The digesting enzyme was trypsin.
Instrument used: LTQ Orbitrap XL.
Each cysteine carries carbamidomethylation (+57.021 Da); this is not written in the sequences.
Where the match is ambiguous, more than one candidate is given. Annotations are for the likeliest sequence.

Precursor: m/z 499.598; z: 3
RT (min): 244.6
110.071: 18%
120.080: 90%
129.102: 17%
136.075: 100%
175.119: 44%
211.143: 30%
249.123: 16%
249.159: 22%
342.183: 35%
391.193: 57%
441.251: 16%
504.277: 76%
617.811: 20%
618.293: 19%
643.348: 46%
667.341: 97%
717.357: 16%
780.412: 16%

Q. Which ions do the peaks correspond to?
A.
y1 175.119
y3 391.193
y4 504.277
y5 667.341
y6 780.412
b5 618.293
b6 717.357
a2 249.123
int(PL) 211.143
int(PLM) 342.183
int(PLMV) 441.251
immonium F 120.080
immonium Y 136.075

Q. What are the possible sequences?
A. FEPLMVLYLTDR
Estimated confidence: 99%

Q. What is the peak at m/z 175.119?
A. m/z 175.119 is labelled y1, which refers to the last residue (R), charge 1+.

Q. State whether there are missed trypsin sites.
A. Missed cleavages: none.

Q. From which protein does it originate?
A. Dihydroorotase (pyrC, Q88NW7), residues 70 to 81.